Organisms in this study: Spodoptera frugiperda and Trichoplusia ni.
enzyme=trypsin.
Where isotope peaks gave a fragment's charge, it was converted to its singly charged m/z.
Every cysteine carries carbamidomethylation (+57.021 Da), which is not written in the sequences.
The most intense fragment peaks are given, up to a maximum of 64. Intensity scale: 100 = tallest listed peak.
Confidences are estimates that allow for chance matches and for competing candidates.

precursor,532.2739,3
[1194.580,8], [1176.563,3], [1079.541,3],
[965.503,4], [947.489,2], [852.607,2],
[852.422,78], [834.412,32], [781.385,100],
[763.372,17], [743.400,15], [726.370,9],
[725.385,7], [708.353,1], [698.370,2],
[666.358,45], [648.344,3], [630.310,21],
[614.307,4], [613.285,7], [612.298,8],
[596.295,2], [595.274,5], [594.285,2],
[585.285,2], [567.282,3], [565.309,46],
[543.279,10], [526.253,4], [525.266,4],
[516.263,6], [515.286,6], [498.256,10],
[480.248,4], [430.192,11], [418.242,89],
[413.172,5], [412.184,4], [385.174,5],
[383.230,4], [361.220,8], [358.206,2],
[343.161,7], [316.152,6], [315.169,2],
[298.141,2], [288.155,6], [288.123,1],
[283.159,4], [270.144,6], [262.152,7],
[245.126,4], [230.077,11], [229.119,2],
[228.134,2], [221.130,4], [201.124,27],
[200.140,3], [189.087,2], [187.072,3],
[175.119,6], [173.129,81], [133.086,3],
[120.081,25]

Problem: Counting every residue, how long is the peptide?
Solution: Number of residues: 15.

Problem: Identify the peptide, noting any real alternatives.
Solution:
#1 SLSLDNIADTFGVSR [99%]

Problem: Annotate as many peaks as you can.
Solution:
mz,ion
781.385,y7
418.242,y4
173.129,a2
852.422,y8
565.309,y5
666.358,y6
834.412,y8-H2O
201.124,b2
120.081,imm(F)
630.310,b6
763.372,y7-H2O
743.400,b7
430.192,internal-SLDN
230.077,internal-DN
498.256,b5-H2O
726.370,b7-NH3
1194.580,y11
361.220,y3
612.298,b6-H2O
613.285,b6-NH3
262.152,y2
725.385,b7-H2O
343.161,internal-LDN
175.119,y1
270.144,b3-H2O
288.155,b3
316.152,internal-SLD
516.263,b5
245.126,y2-NH3
283.159,y5²⁺
965.503,y9
383.230,b4-H2O
187.072,internal-AD
1079.541,y10
200.140,internal-NI-CO
648.344,y6-H2O
1176.563,y11-H2O
298.141,internal-SLD-H2O
947.489,y9-H2O
229.119,internal-LD
228.134,internal-NI

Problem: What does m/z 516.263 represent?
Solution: It is b5 at m/z 516.263: the first 5 residues (SLSLD), charge 1+.

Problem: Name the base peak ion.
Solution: Assignment for m/z 781.385: y7, i.e. the last 7 residues (DTFGVSR), charge 1+.